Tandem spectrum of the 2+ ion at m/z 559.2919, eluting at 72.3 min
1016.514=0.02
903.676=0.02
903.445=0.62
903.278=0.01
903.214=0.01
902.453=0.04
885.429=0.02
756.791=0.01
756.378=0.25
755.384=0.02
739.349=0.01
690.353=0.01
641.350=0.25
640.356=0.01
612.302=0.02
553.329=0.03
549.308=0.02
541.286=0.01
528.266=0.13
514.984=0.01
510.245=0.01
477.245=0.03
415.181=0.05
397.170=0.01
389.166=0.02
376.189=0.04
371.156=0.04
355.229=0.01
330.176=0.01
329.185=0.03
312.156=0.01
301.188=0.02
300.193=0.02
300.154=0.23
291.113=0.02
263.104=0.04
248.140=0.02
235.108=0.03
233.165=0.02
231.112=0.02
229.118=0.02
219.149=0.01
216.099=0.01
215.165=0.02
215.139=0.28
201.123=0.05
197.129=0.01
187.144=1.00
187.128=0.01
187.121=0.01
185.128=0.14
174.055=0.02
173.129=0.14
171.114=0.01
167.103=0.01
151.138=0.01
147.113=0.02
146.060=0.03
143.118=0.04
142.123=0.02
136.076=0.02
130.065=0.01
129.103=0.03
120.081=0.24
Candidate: TLFDILDDR(+10), probability 0.99
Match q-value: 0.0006 | Taxon: Homo sapiens
Fragment ions: [(187.14, "a2"), (903.45, "y7"), (215.14, "b2"), (756.38, "y6"), (641.35, "y5"), (120.08, "F immonium"), (300.15, "y2"), (185.13, "y1"), (528.27, "y4"), (415.18, "y3"), (201.12, "internal-DI-CO"), (263.10, "internal-FD"), (376.19, "internal-LFD"), (235.11, "internal-FD-CO"), (229.12, "internal-DI"), (885.43, "y7-H2O"), (739.35, "y6-NH3"), (397.17, "y3-H2O"), (197.13, "b2-H2O")]

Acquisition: The biological source of the sample is Homo sapiens. Experimental condition: strain: HAP1; material: cells; dose: 5 µM; time: 4 hours; extract: diGly (ubiquitin remnant) peptide enrichment. Digestion: trypsin. Instrument: Q Exactive Plus, HCD.